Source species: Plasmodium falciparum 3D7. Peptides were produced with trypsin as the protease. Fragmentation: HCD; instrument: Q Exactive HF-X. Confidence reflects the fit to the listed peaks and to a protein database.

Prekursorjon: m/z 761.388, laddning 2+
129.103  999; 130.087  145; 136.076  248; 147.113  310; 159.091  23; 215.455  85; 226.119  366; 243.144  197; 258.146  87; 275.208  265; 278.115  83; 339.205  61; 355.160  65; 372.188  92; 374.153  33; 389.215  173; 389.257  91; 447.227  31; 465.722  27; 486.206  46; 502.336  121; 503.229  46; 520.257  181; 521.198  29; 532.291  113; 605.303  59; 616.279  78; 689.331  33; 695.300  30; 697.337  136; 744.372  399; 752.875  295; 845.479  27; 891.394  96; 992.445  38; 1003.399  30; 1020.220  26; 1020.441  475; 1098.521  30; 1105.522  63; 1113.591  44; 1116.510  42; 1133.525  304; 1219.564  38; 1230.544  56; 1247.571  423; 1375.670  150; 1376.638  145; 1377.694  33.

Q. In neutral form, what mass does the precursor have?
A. Using (m/z − 1.00728) × 2, the mass is 1520.761 Da.

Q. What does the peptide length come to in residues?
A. Number of residues: 12.

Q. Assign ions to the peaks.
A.
147.11: y1
275.21: y2
502.34: y4
845.48: y7
278.12: b2
521.20: b4
891.39: b7
1020.44: b8
1133.53: b9
1247.57: b10
1375.67: b11
129.10: y1-H2O
130.09: y1-NH3
1113.59: y9-NH3
1230.54: b10-NH3
992.45: a8
752.88: parent-NH3 2+
243.14: int NK
136.08: Y immonium

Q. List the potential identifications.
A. YNNERDVELNKK
Match probability: 99%
Close rivals: n/a

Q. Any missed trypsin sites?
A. Uncut after R5 and K11; total 2.